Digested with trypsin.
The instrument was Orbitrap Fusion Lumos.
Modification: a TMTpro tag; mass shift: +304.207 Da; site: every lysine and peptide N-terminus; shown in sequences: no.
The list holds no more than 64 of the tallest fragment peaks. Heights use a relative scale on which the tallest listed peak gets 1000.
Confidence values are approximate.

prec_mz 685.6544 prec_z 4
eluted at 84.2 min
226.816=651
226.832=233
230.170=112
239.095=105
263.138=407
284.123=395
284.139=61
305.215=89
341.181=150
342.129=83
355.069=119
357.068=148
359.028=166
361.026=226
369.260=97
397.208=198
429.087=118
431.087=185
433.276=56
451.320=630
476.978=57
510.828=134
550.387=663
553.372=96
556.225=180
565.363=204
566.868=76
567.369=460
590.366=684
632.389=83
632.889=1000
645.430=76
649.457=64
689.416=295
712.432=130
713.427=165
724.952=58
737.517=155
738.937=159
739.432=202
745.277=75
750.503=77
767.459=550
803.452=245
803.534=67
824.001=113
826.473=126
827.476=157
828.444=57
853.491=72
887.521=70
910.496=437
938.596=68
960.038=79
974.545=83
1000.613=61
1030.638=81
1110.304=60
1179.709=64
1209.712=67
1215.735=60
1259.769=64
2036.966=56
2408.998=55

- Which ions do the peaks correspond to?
  intact tag (305.215) | int PDE (342.129) | b1++ (369.260) | y1 (451.320) | b3++ (510.828) | y2 (550.387) | int PDEVD (556.225) | b4++ (567.369) | b5++ (632.889) | y3 (649.457) | b1 (737.517) | b7++ (738.937) | b7++ isotope (739.432) | y4 (750.503) | b8++ (803.452) | y5-H2O (803.534) | b10++ (910.496) | b11++ (960.038)

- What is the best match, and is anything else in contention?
  KPWIMPDEVDVATVVK
Certainty: 99%

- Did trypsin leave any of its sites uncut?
  None were missed.